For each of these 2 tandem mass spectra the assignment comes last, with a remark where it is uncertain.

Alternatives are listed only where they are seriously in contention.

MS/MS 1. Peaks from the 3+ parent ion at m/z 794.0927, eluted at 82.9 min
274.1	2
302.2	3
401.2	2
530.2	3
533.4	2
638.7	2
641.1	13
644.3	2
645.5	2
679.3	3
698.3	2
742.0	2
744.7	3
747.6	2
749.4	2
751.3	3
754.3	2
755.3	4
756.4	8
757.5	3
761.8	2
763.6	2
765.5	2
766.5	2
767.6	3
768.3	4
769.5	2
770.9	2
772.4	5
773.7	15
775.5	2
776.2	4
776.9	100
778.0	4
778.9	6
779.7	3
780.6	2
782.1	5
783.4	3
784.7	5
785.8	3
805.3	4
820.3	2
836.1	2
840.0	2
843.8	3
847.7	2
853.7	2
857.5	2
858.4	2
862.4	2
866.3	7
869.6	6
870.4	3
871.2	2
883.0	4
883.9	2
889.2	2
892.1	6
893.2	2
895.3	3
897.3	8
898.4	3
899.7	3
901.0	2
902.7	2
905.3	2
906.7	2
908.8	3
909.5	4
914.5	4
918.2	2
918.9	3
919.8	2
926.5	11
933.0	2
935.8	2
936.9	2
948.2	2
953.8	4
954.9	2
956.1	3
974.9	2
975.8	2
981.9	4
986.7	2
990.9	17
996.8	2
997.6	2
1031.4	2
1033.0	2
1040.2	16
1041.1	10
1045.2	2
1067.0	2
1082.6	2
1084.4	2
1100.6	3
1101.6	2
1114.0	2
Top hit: [Carbamidomethyl]-PFVELETNLPASRIPAGLENR
Confidence: favoured
Peak assignments: 302.2 -> b2, 530.2 -> b4, 641.1 -> y12++, 772.4 -> b6, 926.5 -> y17++, 990.9 -> y18++, 1040.2 -> y19++, 1100.6 -> b9, 1101.6 -> b9 isotope

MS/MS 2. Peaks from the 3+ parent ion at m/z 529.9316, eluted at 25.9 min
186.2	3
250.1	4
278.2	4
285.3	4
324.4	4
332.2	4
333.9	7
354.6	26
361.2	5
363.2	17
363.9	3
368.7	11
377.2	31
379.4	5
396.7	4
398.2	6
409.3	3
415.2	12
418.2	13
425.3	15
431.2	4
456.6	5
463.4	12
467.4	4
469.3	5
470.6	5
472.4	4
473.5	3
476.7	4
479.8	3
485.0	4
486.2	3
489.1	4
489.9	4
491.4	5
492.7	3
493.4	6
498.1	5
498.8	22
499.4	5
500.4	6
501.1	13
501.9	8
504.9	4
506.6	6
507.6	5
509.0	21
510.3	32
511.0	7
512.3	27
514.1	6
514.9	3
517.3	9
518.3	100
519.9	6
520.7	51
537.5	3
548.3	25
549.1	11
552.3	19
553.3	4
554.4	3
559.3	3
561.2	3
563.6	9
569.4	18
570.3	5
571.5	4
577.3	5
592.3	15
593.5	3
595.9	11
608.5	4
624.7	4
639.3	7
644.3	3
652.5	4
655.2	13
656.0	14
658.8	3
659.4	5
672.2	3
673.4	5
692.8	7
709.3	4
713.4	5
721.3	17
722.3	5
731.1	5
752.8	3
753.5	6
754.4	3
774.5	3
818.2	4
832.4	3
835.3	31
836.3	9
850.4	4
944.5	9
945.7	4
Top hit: K[Carbamidomethyl]VLGNPSNEEMNAK
Confidence: uncertain
Other possibilities: [Carbamidomethyl]-KVLGNPSNEEMNAK, outside chance
The fragments leave the site open.
From protein: Myosin light chain 1/3, skeletal muscle isoform (Myl1, P05977)
Peak assignments (best match): 332.2 -> y3, 377.2 -> b7++, 418.2 -> y7++, 425.3 -> b8-H2O++, 498.8 -> b9++, 510.3 -> y9++, 552.3 -> b5-NH3, 553.3 -> b5-NH3 isotope, 563.6 -> b10++, 569.4 -> b5, 570.3 -> b5 isotope, 592.3 -> y5, 593.5 -> y5 isotope, 595.9 -> y11++, 721.3 -> y6, 722.3 -> y6 isotope, 753.5 -> b7, 754.4 -> b7 isotope, 835.3 -> y7, 836.3 -> y7 isotope

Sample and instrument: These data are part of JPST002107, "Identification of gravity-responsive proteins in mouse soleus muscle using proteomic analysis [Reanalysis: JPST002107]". Species sampled: Mus musculus. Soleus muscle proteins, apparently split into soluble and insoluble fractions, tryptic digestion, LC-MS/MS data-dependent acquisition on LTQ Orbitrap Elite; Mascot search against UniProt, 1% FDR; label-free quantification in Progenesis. Conditions of this sample: strain: C57BL/6J; material: soleus muscle; treatment: hypergravity. Enzyme: trypsin. Measurements were performed with LTQ Orbitrap Elite as the instrument. The fragment scans are low resolution (about ±0.5 m/z).